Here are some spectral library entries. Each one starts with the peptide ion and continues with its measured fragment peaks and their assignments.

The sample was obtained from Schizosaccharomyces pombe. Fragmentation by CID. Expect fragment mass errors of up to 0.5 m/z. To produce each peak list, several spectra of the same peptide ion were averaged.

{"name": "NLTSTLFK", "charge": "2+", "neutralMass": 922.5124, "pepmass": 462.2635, "mz": [155.10, 183.10, 200.20, 228.10, 267.20, 272.10, 293.40, 294.40, 329.20, 395.50, 396.10, 405.30, 407.20, 409.30, 416.00, 417.10, 426.60, 427.40, 429.10, 430.90, 432.10, 433.10, 434.10, 435.60, 436.60, 439.50, 441.20, 443.40, 444.30, 445.50, 446.90, 448.40, 449.10, 450.30, 451.00, 453.20, 454.60, 455.30, 508.10, 522.30, 528.50, 531.10, 541.40, 548.70, 562.60, 569.20, 578.70, 595.30, 596.20, 606.70, 607.50, 613.40, 634.60, 643.40, 678.30, 679.50, 680.60, 696.40, 697.40, 742.40, 759.50, 760.40, 777.40, 819.50], "intensity": [12, 30, 162, 151, 16, 12, 13, 19, 28, 12, 13, 26, 13, 17, 13, 14, 19, 15, 67, 30, 18, 20, 20, 56, 27, 30, 45, 53, 141, 151, 33, 14, 21, 47, 17, 999, 49, 43, 14, 14, 20, 36, 16, 20, 16, 21, 15, 113, 14, 23, 13, 14, 12, 19, 41, 19, 14, 811, 53, 25, 13, 16, 21, 29], "ion": ["", "", "a2", "b2", "", "", "", "", "b3", "", "", "y7^2", "", "", "", "", "", "", "", "", "", "", "", "", "", "", "", "", "", "", "", "", "", "", "", "precursor-H2O^2", "", "", "", "", "", "", "", "", "", "", "", "y5", "y5 13C", "", "", "", "", "", "y6-H2O", "", "", "y6", "y6 13C", "", "", "", "b7", ""]}
Match confidence: secure, 99%

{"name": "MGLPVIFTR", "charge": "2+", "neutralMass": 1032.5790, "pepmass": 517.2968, "mz": [189.00, 197.10, 254.10, 257.20, 274.20, 276.30, 302.20, 303.30, 366.80, 368.10, 387.10, 399.30, 422.40, 423.30, 424.10, 451.70, 452.40, 459.50, 470.30, 471.00, 473.40, 477.10, 480.00, 481.30, 481.90, 484.10, 485.90, 486.70, 488.50, 490.50, 493.50, 536.30, 537.40, 557.60, 580.20, 583.20, 584.30, 586.40, 600.70, 603.00, 605.80, 606.80, 608.30, 611.20, 612.20, 616.50, 618.20, 629.60, 632.30, 635.50, 636.60, 640.90, 643.90, 647.40, 668.70, 677.30, 711.50, 732.50, 733.50, 758.30, 845.50, 859.40, 902.70, 903.50], "intensity": [84, 14, 14, 30, 14, 31, 278, 24, 358, 17, 11, 11, 12, 243, 20, 32, 12, 11, 17, 12, 12, 15, 11, 12, 25, 11, 13, 18, 21, 18, 18, 125, 22, 12, 12, 20, 13, 11, 35, 19, 12, 14, 16, 70, 15, 19, 21, 12, 35, 56, 15, 17, 14, 19, 15, 12, 12, 999, 219, 25, 25, 11, 76, 31], "ion": ["b2", "", "", "", "", "y2", "b3", "", "y6^2", "", "", "", "", "y3", "y3 13C", "", "", "", "", "", "", "", "", "", "", "", "", "", "", "", "", "y4", "y4 13C", "", "", "", "", "", "", "", "", "", "", "", "", "", "", "", "", "y5", "y5 13C", "", "", "", "", "", "", "y6", "y6 13C", "b7", "y7", "", "y8", ""]}
Match confidence: secure, 99%

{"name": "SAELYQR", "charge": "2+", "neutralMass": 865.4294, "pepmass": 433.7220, "mz": [131.10, 136.00, 159.10, 175.10, 232.10, 235.00, 246.20, 267.10, 288.20, 292.10, 295.20, 303.20, 304.10, 312.60, 318.40, 332.00, 342.40, 344.00, 345.70, 354.80, 373.40, 374.50, 376.30, 376.90, 378.10, 380.20, 383.10, 388.10, 389.20, 390.30, 393.20, 397.30, 398.30, 399.00, 401.30, 402.50, 403.20, 405.50, 407.30, 412.00, 413.60, 415.20, 416.20, 417.00, 421.70, 424.20, 425.10, 466.30, 534.00, 535.10, 536.50, 564.40, 568.30, 577.60, 579.40, 580.50, 590.40, 604.40, 655.40, 657.50, 690.60, 692.50, 708.40, 709.50], "intensity": [55, 41, 121, 102, 48, 51, 119, 39, 102, 37, 153, 153, 67, 81, 51, 49, 54, 49, 107, 87, 71, 111, 66, 174, 49, 46, 39, 93, 66, 43, 48, 66, 82, 49, 175, 81, 130, 51, 65, 64, 76, 315, 194, 51, 110, 999, 328, 364, 117, 56, 46, 61, 132, 50, 343, 46, 63, 147, 37, 82, 44, 59, 501, 56], "ion": ["a2", "", "b2", "y1", "", "", "", "", "b3", "", "", "y2", "", "", "", "", "", "", "", "y5^2", "", "", "", "", "", "", "", "", "", "", "", "", "", "", "b4", "", "", "", "", "", "", "", "", "", "", "", "", "y3", "", "", "", "b5", "", "", "y4", "y4 13C", "", "", "", "", "", "b6", "y5", "y5 13C"]}
Match confidence: secure, 99%

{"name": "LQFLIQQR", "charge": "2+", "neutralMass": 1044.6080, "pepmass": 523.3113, "mz": [175.10, 225.10, 242.20, 303.40, 332.10, 389.20, 390.20, 402.90, 407.20, 431.30, 444.30, 450.30, 458.00, 466.70, 470.60, 474.30, 479.80, 482.40, 484.60, 485.40, 486.80, 487.70, 488.40, 495.50, 496.80, 500.40, 501.40, 502.30, 503.10, 505.00, 505.90, 506.60, 509.20, 511.00, 511.80, 512.50, 514.00, 515.00, 544.40, 548.80, 582.30, 585.60, 598.50, 615.40, 617.40, 618.00, 618.90, 630.40, 632.60, 636.30, 637.20, 646.20, 649.10, 657.30, 658.60, 676.90, 678.20, 678.60, 684.20, 718.40, 743.60, 787.50, 804.50, 805.50], "intensity": [25, 65, 197, 60, 35, 97, 27, 30, 23, 189, 23, 23, 26, 36, 28, 28, 26, 28, 30, 37, 33, 72, 37, 39, 44, 31, 55, 100, 38, 83, 160, 39, 25, 67, 39, 30, 183, 132, 234, 35, 34, 32, 24, 106, 54, 312, 40, 25, 23, 48, 26, 31, 26, 170, 39, 28, 87, 28, 29, 28, 37, 27, 999, 150], "ion": ["y1", "b2-NH3", "b2", "", "", "b3", "b3 13C", "", "", "y3", "", "", "", "", "", "", "", "", "", "b4-NH3", "", "", "", "", "", "", "", "b4", "b4 13C", "", "", "", "", "", "", "", "", "", "y4", "", "", "", "", "b5", "", "", "", "", "", "", "", "", "", "y5", "", "", "", "", "", "", "b6", "y6-NH3", "y6", "y6 13C"]}
Match confidence: secure, 99%